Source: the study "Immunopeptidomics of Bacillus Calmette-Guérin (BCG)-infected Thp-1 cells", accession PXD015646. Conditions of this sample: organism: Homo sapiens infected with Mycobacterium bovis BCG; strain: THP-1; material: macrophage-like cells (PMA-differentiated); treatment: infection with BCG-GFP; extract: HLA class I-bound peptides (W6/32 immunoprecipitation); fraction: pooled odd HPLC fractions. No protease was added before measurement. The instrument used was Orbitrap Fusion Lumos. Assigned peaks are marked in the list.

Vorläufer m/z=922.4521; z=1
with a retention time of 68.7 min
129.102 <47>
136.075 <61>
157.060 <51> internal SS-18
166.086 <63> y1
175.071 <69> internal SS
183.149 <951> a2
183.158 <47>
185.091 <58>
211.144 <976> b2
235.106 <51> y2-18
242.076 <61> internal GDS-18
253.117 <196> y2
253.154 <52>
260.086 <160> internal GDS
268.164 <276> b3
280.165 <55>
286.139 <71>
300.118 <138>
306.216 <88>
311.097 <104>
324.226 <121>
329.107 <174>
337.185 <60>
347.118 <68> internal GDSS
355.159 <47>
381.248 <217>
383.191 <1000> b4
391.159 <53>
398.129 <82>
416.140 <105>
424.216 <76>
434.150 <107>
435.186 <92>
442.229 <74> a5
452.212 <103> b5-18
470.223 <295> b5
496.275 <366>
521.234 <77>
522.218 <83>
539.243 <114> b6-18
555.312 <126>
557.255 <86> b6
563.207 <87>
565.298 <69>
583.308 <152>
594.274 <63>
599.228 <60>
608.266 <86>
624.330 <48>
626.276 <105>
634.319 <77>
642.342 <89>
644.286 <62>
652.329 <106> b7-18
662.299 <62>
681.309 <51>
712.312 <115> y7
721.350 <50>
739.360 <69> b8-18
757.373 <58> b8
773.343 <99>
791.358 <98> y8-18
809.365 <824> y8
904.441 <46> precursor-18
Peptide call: IPGDSSLSF - firm
Formula: C41H63N9O15 | Error: +0.5 ppm | Explained intensity: 62% | Bond coverage: 8 of 8 | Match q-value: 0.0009 | Residues whose order the peaks leave open: none